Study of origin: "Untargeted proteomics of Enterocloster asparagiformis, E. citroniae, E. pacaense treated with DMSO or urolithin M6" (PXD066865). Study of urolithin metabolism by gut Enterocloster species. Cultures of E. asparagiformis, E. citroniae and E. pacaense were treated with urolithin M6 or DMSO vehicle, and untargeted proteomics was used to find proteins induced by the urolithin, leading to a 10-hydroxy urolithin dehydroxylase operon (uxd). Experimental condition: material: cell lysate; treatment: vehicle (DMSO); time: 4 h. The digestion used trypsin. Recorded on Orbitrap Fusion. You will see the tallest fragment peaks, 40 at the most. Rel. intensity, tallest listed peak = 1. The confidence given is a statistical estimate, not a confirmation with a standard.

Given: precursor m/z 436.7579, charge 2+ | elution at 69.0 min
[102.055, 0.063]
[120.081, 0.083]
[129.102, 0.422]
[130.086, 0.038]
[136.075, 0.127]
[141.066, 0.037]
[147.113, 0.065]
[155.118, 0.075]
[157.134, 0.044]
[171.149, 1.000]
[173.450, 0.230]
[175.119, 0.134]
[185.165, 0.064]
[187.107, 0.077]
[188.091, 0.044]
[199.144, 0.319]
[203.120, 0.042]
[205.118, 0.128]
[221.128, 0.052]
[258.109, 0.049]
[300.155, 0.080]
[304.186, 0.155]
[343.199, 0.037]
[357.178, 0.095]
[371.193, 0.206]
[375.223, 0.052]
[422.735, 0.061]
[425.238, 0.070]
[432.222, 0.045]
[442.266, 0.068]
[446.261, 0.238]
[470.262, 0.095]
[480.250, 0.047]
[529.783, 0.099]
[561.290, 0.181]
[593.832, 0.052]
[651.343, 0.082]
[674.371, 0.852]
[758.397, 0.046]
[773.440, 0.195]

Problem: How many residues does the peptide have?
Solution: Length: 8 residues.

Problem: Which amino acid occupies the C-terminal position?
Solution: Lysine, symbol K.

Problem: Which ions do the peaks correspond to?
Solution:
m/z 171.149: a2
m/z 674.371: y6
m/z 129.102: y1-H2O
m/z 199.144: b2
m/z 446.261: y4
m/z 773.440: y7
m/z 300.155: int EGI
m/z 147.113: y1
m/z 102.055: immonium E
m/z 130.086: y1-NH3

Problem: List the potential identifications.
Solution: VVVEEGIK 90%

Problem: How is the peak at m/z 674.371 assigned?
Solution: The ion y6 gives the peak at m/z 674.371; it corresponds to the last 6 residues (VEEGIK), charge 1+.

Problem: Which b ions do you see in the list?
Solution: b2.

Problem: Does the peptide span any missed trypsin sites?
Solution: Zero.

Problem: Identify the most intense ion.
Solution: Assignment for m/z 171.149: a2, i.e. the first 2 residues (VV), charge 1+, minus CO.